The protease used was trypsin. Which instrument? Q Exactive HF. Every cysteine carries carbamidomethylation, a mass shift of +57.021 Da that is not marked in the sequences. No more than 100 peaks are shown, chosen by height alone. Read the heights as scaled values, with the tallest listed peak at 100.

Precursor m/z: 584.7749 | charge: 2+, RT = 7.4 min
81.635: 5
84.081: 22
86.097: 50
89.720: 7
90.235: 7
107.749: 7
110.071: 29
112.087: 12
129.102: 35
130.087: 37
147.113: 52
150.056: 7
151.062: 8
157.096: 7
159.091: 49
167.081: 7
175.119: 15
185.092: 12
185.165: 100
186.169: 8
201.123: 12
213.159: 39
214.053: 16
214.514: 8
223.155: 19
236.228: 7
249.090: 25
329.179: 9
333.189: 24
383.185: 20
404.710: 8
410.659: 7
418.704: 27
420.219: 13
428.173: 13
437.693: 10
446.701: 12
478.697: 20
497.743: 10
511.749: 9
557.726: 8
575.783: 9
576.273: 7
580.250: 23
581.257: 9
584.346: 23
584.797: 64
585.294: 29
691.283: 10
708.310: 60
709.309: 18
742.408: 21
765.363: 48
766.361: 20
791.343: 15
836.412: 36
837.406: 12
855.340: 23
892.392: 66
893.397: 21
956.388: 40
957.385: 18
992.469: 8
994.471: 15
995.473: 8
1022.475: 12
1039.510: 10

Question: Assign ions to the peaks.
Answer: y1+ +R at 175.12; y3+ +GT at 333.19; y4+ +S at 420.22; y5+ +C at 580.25; y6+ +Q at 708.31; y7+ +M[Oxidation] at 855.34; y7++ at 428.17; y8+ +T at 956.39; y8++ at 478.70; b2+ +LV at 213.16; y6-NH3+ at 691.28; y7-CH4SO+ at 791.34; y8-CH4SO+ at 892.39; y8-CH4SO++ at 446.70; a2+ at 185.17; immonium L/I at 86.10; immonium R-NH3 at 112.09; a2+ isotope at 186.17; y5+ isotope at 581.26; y6+ isotope at 709.31; y8-CH4SO+ isotope at 893.40; y8+ isotope at 957.39

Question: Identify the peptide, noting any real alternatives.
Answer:
- LVTM[Oxidation]QCSGTR (99%)

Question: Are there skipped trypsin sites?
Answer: Zero missed sites.

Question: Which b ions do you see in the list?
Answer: b2.

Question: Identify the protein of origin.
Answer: Oxidoreductase molybdopterin-binding domain-containing protein (ASPBRDRAFT_173972, A0A1L9UNY7), residues 233 to 242.